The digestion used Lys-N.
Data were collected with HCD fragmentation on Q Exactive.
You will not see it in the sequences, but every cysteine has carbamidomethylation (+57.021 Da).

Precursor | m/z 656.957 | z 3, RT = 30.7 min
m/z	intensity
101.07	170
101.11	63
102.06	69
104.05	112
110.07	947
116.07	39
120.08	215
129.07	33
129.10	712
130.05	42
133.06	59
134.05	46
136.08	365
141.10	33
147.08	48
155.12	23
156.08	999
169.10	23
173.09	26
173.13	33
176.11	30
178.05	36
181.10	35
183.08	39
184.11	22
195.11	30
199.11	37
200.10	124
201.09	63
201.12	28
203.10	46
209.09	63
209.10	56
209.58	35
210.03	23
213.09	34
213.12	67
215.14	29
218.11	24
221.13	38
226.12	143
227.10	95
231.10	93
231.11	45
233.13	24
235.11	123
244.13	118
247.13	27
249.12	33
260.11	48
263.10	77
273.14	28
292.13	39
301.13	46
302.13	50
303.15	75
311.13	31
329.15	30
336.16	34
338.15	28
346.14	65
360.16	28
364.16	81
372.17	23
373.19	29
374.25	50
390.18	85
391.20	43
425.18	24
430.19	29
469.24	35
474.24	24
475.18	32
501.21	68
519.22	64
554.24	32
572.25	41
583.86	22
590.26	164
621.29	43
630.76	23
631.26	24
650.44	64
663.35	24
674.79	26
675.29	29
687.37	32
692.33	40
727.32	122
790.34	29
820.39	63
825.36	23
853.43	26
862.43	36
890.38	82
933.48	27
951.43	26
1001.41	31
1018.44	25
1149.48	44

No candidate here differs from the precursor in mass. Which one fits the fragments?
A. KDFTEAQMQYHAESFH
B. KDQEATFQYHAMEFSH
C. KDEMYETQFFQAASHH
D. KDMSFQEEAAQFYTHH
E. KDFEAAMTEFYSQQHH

A

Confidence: 99%
Fragment ions: {"101.07": "imm Q", "101.11": "a1", "102.06": "imm E", "104.05": "imm M", "110.07": "imm H", "120.08": "imm F", "136.08": "imm Y", "156.08": "y1", "173.09": "internal EA-CO", "183.08": "internal EA-H2O", "200.10": "internal AQ", "201.09": "internal EA", "203.10": "internal TE-CO", "209.10": "internal HA", "213.09": "internal TE-H2O", "221.13": "internal FT-CO", "226.12": "b2-H2O", "227.10": "b2-NH3", "231.10": "internal TE", "231.11": "internal FT-H2O", "235.11": "internal SF", "244.13": "b2", "249.12": "internal FT", "260.11": "internal QM", "263.10": "internal DF", "273.14": "internal YH-CO", "292.13": "internal QY", "301.13": "internal YH", "302.13": "internal TEA", "303.15": "y2", "311.13": "internal EAQ-H2O", "329.15": "internal EAQ", "338.15": "internal HAE", "364.16": "y6²⁺", "372.17": "y3-H2O", "373.19": "b3-H2O", "390.18": "y3", "391.20": "b3", "425.18": "internal HAES", "430.19": "internal TEAQ", "474.24": "b4-H2O", "501.21": "y4-H2O", "519.22": "y4", "572.25": "y5-H2O", "590.26": "y5", "621.29": "b5", "630.76": "y10-NH3²⁺", "631.26": "y10-NH3²⁺ isotope", "674.79": "y11²⁺", "675.29": "y11²⁺ isotope", "692.33": "b6", "727.32": "y6", "790.34": "b13²⁺", "820.39": "b7", "890.38": "y7", "951.43": "b8", "1001.41": "y8-NH3", "1018.44": "y8", "1149.48": "y9"}